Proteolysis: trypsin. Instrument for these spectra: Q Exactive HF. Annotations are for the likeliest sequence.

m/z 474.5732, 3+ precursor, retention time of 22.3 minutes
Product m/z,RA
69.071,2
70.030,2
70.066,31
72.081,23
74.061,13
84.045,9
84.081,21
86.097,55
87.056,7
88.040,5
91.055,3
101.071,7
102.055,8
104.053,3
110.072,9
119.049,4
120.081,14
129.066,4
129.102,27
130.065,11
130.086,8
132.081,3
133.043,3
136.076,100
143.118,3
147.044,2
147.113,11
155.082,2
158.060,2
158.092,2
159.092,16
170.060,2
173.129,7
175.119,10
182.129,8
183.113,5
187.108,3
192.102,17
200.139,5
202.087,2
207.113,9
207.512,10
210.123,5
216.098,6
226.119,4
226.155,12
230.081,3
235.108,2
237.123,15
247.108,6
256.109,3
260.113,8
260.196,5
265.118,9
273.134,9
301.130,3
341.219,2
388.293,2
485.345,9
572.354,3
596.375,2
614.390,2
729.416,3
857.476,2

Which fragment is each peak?
147.113: y1 | 74.061: y1(2+) | 260.196: y2 | 388.293: y3 | 485.345: y4 | 614.390: y5 | 729.416: y6 | 857.476: y8 | 265.118: b2 | 129.102: y1-H2O | 130.086: y1-NH3 | 596.375: y5-H2O | 247.108: b2-H2O | 237.123: a2 | 101.071: internal GA-CO | 129.066: internal GA | 216.098: internal TN | 226.155: internal PK | 273.134: internal NW-CO | 301.130: internal NW | 70.066: imm(P) | 84.045: imm(E-H2O) | 84.081: imm(K-NH3) | 86.097: imm(L/I) | 87.056: imm(N) | 88.040: imm(D) | 102.055: imm(E) | 136.076: imm(Y) | 159.092: imm(W)

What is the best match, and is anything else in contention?
YTNWGADEPKLK (almost certain, 99%)

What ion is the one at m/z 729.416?
mz=729.416; ion=y6; description=the last 6 residues (DEPKLK), charge 1+

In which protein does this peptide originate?
Macrophage mannose receptor 1 (Mrc1, Q61830), residues 1175 to 1186.

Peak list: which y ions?
y1, y2, y3, y4, y5, y6 and y8.